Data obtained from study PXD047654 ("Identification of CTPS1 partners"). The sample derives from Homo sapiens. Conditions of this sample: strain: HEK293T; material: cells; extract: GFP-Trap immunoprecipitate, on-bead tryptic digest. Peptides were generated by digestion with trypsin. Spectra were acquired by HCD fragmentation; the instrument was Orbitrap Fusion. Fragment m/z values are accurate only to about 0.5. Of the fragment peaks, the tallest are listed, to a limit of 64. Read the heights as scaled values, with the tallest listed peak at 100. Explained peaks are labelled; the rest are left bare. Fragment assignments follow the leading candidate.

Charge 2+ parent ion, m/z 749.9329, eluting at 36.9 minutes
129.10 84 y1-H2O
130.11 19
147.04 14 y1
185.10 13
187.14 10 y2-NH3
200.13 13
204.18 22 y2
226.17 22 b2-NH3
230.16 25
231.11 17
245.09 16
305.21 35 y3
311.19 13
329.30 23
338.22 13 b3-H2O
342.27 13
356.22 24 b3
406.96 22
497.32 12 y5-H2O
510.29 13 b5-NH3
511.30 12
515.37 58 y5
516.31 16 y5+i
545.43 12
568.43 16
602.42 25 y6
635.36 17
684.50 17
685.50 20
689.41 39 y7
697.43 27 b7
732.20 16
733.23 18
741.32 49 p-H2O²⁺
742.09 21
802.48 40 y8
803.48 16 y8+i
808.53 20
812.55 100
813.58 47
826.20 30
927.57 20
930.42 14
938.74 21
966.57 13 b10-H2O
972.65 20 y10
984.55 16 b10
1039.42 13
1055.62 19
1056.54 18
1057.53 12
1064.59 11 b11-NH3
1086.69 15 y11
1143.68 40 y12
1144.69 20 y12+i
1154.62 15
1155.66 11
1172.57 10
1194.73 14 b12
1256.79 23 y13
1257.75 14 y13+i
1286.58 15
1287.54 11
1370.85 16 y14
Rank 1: KNIGNGIISSPLTGK
Conf.: 0.99
Mods: none
Elemental formula: C65H115N19O21
Explained intensity: 51%
Protein: Ubiquitin carboxyl-terminal hydrolase 36 (USP36, Q9P275)
Residues: 455-469
Organism: Homo sapiens
Residues whose order the peaks leave open: G6-I7, P11-L12